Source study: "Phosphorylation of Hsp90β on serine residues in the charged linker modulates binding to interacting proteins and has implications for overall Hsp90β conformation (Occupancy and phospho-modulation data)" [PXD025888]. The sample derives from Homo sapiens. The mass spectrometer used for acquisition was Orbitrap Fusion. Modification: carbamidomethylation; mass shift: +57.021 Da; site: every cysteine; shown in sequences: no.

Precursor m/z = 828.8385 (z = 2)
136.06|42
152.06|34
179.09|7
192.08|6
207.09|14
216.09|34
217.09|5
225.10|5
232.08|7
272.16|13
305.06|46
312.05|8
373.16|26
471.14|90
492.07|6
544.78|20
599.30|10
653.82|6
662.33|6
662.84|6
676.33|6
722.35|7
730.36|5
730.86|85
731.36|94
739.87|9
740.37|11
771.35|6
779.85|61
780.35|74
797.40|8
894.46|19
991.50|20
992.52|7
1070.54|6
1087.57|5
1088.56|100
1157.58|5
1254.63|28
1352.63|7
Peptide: HS[+79.9663]PS[+79.9663]PPPPTPTESR[+10.0083]
Probability correct: 0.99
Not ruled out: n/a
Modified residues: phosphorylation on S2, phosphorylation on S4 and a heavy SILAC label on R14; Monoisotopic mass: 1655.6621 Da; Error: +0.2 ppm; Explained intensity: 55%; Backbone bonds with an ion: 7 of 13; Taxon: Homo sapiens; Precursor neutral mass: 1655.662 Da; Stretches of unproven order: H1-S2, P3-S4, P8-T9, P10-E12, S13-R14
Peak annotations: 207.09 b2-H3PO4, 272.16 y2, 305.06 b2, 471.14 b4-H3PO4, 544.78 y10++, 599.30 y5, 779.85 prec-H3PO4++, 780.35 prec-H3PO4++ isotope, 797.40 y7, 894.46 y8, 991.50 y9, 992.52 y9 isotope, 1070.54 y10-H2O, 1088.56 y10, 1157.58 y11-H3PO4, 1254.63 y12-H3PO4, 1352.63 y12